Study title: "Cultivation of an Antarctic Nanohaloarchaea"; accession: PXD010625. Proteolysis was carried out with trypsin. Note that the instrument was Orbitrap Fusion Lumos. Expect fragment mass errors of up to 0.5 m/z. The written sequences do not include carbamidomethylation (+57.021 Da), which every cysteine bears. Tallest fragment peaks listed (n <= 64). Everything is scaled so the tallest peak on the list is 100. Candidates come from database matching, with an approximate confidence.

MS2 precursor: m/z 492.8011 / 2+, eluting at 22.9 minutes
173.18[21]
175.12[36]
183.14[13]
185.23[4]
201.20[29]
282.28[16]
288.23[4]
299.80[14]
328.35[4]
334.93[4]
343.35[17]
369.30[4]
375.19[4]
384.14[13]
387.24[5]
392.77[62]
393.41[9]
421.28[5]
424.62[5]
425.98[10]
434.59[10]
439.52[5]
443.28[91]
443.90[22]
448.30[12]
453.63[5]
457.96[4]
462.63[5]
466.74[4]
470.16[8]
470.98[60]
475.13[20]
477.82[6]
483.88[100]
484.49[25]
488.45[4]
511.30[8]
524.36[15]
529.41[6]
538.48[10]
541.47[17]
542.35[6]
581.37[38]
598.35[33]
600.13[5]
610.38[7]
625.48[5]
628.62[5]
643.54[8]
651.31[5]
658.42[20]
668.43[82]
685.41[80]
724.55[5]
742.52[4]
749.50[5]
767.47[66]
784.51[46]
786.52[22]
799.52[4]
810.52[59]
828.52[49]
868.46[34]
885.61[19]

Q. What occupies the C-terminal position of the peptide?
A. Residue: arginine (R).

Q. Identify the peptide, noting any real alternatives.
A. VTVSGPIRR
Match probability: 99%

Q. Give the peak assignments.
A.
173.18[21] a2
175.12[36] y1
183.14[13] b2-H2O
185.23[4] unknown
201.20[29] b2
282.28[16] b3-H2O
288.23[4] unknown
299.80[14] y5++
328.35[4] unknown
334.93[4] unknown
343.35[17] y6++
369.30[4] b4-H2O
375.19[4] unknown
384.14[13] unknown
387.24[5] b4
392.77[62] y7++
393.41[9] unknown
421.28[5] unknown
424.62[5] unknown
425.98[10] unknown
434.59[10] unknown
439.52[5] unknown
443.28[91] y8++
443.90[22] unknown
448.30[12] unknown
453.63[5] unknown
457.96[4] unknown
462.63[5] unknown
466.74[4] unknown
470.16[8] unknown
470.98[60] unknown
475.13[20] unknown
477.82[6] unknown
483.88[100] prec-H2O++
484.49[25] unknown
488.45[4] unknown
511.30[8] unknown
524.36[15] y4-NH3
529.41[6] unknown
538.48[10] unknown
541.47[17] y4 or b6
542.35[6] unknown
581.37[38] unknown
598.35[33] y5
600.13[5] unknown
610.38[7] unknown
625.48[5] unknown
628.62[5] unknown
643.54[8] unknown
651.31[5] unknown
658.42[20] unknown
668.43[82] unknown
685.41[80] y6
724.55[5] unknown
742.52[4] unknown
749.50[5] unknown
767.47[66] unknown
784.51[46] y7
786.52[22] unknown
799.52[4] unknown
810.52[59] b8
828.52[49] unknown
868.46[34] unknown
885.61[19] y8

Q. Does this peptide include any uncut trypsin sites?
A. missed=1; after R8.